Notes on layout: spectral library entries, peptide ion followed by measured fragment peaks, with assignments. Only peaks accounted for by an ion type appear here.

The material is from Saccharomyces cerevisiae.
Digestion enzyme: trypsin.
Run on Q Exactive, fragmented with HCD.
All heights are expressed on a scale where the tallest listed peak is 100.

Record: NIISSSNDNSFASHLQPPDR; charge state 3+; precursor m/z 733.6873
-----
120.081 = 3% imm. F
158.092 = 2% y1-NH3
175.118 = 28% y1
183.112 = 12% internal IS-H2O
200.139 = 100% a2
201.122 = 3% internal IS
228.133 = 48% b2
341.217 = 18% b3
387.196 = 18% y3
466.239 = 5% y4-H2O
467.222 = 3% y4-NH3
484.250 = 94% y4
612.310 = 15% y5
725.392 = 13% y6
862.449 = 14% y7
929.916 = 12% y17^2
949.485 = 14% y8
977.943 = 3% y18-NH3^2
986.457 = 12% y18^2
1020.518 = 12% y9
1167.586 = 8% y10
1254.627 = 8% y11
1368.670 = 4% y12
-----
Confidence in the match: near certain